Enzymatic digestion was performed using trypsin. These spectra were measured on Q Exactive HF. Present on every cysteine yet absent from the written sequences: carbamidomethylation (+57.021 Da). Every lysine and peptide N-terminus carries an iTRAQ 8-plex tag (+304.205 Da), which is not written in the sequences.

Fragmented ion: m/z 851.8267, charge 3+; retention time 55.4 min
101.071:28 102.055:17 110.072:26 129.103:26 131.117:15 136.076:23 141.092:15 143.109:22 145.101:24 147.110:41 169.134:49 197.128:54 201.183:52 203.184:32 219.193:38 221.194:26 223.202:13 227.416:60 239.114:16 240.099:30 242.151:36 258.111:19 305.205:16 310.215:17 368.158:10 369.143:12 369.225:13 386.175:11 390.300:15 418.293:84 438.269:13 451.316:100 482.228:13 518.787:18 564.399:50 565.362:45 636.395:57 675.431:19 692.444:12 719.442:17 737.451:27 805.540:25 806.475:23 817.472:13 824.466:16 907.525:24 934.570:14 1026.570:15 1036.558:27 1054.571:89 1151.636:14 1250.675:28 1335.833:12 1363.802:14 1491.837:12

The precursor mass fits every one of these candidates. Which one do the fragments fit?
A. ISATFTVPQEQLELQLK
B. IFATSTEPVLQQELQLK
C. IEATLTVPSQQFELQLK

Answer: B
Matched b and y fragment ions: 6 for A, 14 for B and 5 for C.

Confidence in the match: 99%
Peak assignments: 101.071 = Q immonium, 102.055 = E immonium, 169.134 = int PV-CO, 197.128 = int PV, 242.151 = int LQ, 390.300 = a1+, 418.293 = b1+, 438.269 = int PVLQ, 451.316 = y1+, 564.399 = y2+, 565.362 = b2+, 636.395 = b3+, 675.431 = y3-NH3+, 692.444 = y3+, 719.442 = b4-H2O+, 737.451 = b4+, 805.540 = y4+, 806.475 = b5-H2O+, 824.466 = b5+, 907.525 = b6-H2O+, 934.570 = y5+, 1026.570 = a7+, 1036.558 = b7-H2O+, 1054.571 = b7+, 1151.636 = b8+, 1250.675 = b9+, 1363.802 = b10+, 1491.837 = b11+